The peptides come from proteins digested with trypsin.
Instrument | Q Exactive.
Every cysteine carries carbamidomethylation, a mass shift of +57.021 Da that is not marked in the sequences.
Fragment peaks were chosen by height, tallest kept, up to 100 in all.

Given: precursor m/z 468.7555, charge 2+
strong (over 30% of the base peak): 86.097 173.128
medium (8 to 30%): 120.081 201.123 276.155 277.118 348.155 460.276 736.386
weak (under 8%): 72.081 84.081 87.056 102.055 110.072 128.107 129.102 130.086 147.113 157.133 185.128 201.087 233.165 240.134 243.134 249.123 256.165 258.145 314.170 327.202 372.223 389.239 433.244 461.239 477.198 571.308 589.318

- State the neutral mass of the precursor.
  M = (m/z − 1.00728) × 2 = 935.496 Da.

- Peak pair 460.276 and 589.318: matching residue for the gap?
  The spacing comes out at 129.042. That corresponds to glutamate (E), residue mass 129.043.

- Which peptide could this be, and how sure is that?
  SLFEAIEK (confident, 99%)

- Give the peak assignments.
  {"147.113": "y(1)", "276.155": "y(2)", "389.239": "y(3)", "460.276": "y(4)", "589.318": "y(5)", "736.386": "y(6)", "201.123": "b(2)", "129.102": "y(1)-H2O", "130.086": "y(1)-NH3", "258.145": "y(2)-H2O", "571.308": "y(5)-H2O", "173.128": "a(2)", "157.133": "int. AI-CO", "185.128": "int. AI", "201.087": "int. EA", "243.134": "int. IE", "249.123": "int. FE-CO", "277.118": "int. FE", "314.170": "int. EAI", "348.155": "int. FEA", "461.239": "int. LFEA", "84.081": "Imm-K-NH3", "86.097": "Imm-L/I", "102.055": "Imm-E", "120.081": "Imm-F"}